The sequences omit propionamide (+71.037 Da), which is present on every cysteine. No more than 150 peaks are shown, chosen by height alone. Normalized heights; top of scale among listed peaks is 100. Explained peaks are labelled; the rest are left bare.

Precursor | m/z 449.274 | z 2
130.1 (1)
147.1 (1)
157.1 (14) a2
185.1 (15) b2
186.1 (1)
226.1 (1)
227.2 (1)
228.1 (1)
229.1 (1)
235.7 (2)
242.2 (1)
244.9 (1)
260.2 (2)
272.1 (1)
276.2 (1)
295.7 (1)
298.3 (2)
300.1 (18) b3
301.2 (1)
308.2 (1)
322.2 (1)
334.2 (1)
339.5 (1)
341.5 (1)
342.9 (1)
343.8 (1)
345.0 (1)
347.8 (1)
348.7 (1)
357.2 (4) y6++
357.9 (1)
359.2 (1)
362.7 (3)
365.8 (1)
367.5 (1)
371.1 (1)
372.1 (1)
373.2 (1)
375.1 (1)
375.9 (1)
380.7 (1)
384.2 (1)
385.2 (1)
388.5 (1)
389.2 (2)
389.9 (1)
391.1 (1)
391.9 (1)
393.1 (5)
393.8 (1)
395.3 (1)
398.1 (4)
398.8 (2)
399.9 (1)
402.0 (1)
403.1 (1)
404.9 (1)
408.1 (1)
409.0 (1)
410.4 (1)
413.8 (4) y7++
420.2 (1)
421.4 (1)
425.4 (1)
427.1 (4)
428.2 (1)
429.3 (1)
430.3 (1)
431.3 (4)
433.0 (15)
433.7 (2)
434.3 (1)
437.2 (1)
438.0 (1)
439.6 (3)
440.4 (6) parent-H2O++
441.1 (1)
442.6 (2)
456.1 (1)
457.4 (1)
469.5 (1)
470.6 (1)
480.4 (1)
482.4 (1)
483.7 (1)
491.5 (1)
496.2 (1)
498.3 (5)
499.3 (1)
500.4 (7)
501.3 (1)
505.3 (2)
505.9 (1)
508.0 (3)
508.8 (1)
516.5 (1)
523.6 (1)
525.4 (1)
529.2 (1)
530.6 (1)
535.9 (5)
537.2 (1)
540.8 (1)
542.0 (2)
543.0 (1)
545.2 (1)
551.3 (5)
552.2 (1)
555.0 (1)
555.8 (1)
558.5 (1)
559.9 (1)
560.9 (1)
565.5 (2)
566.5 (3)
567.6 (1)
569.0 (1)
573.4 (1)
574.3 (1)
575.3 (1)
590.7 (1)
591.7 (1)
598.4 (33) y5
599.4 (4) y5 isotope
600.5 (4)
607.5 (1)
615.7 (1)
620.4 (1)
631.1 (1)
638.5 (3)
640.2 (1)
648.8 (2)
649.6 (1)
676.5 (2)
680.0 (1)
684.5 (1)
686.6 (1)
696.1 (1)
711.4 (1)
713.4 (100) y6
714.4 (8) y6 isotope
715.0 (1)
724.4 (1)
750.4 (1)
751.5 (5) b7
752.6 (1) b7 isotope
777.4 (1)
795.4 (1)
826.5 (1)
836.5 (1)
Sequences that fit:
1. ALDPQILK | confident, 99%
PTMs: none | Theoretical neutral mass: 896.5331 Da | Explained intensity: 56% | Bonds covered: 4 of 7 | Precursor neutral mass: 896.533 Da | Residues whose order the peaks leave open: P4-L7

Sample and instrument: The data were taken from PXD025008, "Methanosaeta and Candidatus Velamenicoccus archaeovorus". Cleaved with trypsin. Tandem mass spectra were obtained on LTQ Orbitrap Velos by means of CID fragmentation. Fragment tolerance: 0.5 m/z.